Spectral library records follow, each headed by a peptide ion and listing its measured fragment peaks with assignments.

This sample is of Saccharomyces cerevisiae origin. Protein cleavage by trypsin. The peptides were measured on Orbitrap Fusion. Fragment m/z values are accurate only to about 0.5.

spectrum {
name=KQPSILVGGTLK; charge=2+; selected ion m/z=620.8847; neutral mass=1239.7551
222.18 (5)
239.20 (15) [b(2)-H2O+]
240.24 (14)
257.22 (8) [b(2)+]
310.26 (3)
381.28 (3)
409.31 (4)
475.36 (12) [y(5)+]
476.19 (3) [y(5)+ M+1]
501.20 (3)
507.05 (5)
522.36 (9)
539.29 (3)
547.97 (23) [b(11)++ or y(11)-H2O++]
557.01 (6) [y(11)++]
574.41 (13) [y(6)+]
575.52 (4) [y(6)+ M+1]
602.51 (13)
603.44 (19)
611.28 (4)
612.21 (15) [prec-H2O++]
679.94 (4)
687.54 (10) [y(7)+]
688.54 (3) [y(7)+ M+1]
729.72 (5)
812.45 (5)
822.77 (14)
823.75 (5)
887.66 (3) [y(9)+]
933.53 (8)
941.55 (3)
966.73 (3) [y(10)-H2O+]
984.68 (100) [y(10)+]
985.68 (47) [y(10)+ M+1]
986.72 (3)
1012.52 (12)
1095.78 (3) [y(11)-NH3+]
1096.76 (5)
1112.79 (10) [y(11)+]
1113.81 (4) [y(11)+ M+1]
}
Confidence: very strong